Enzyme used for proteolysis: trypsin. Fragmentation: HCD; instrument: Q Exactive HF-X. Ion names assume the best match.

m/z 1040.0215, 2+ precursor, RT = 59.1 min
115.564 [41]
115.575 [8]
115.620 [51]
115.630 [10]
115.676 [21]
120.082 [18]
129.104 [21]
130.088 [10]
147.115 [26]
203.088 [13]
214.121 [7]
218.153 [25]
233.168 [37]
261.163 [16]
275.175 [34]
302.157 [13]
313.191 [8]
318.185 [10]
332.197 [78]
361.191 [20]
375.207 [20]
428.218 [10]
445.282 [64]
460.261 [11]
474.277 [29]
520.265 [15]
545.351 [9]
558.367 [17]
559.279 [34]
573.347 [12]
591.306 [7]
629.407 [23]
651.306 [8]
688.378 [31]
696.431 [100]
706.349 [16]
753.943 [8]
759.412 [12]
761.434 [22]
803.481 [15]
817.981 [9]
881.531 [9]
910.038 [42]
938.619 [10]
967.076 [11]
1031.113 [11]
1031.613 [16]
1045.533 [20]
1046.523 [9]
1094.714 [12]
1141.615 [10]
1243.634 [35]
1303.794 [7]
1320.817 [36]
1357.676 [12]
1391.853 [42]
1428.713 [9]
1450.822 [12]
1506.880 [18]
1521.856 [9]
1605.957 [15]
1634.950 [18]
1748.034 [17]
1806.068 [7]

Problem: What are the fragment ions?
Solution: 147.12 y1 | 218.15 y2 | 559.28 y5 | 706.35 y6 | 1045.53 y9 | 1243.63 y11 | 1357.68 y12 | 1428.71 y13 | 203.09 b2 | 302.16 b3 | 520.27 b5 | 651.31 b6 | 129.10 y1-18 | 130.09 y1-17 | 120.08 imm F

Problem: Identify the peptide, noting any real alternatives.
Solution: AMVFAMANPTPEIFPDEAK [90%]
Likely also present: FIGGVVDAPERPLVAILGGAK (2+), giving 261.16 b2 | 275.18 y3 | 318.19 b3 | 332.20 y4 | 375.21 b4 | 445.28 y5 | 474.28 b5 | 558.37 y6 | 573.35 b6 | 629.41 y7 | 688.38 b7 | 759.41 b8 | 938.62 y10 | 1094.71 y11 | 1141.62 b11 | 1320.82 y13 | 1391.85 y14 | 1450.82 b14 | 1506.88 y15 | 1521.86 b15 | 1605.96 y16 | 1634.95 b16 | 1748.03 b17